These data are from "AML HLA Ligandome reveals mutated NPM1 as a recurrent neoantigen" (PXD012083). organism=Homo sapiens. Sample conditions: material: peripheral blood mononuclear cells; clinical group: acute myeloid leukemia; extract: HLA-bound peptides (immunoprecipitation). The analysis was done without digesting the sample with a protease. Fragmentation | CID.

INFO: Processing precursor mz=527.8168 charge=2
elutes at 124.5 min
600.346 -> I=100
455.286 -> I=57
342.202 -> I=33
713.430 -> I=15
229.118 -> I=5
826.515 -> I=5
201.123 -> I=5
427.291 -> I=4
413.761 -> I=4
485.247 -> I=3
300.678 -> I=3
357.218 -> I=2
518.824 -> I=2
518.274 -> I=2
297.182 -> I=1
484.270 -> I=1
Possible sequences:
1. DLLIPLTNR 0.65
2. DLILPTLRN 0.25
Peaks accounted for (top candidate): 201.123 -> a(2), 229.118 -> b(2), 300.678 -> y(5) 2+, 342.202 -> b(3), 357.218 -> y(6) 2+, 413.761 -> y(7) 2+, 427.291 -> a(4), 455.286 -> b(4), 600.346 -> y(5), 713.430 -> y(6), 826.515 -> y(7)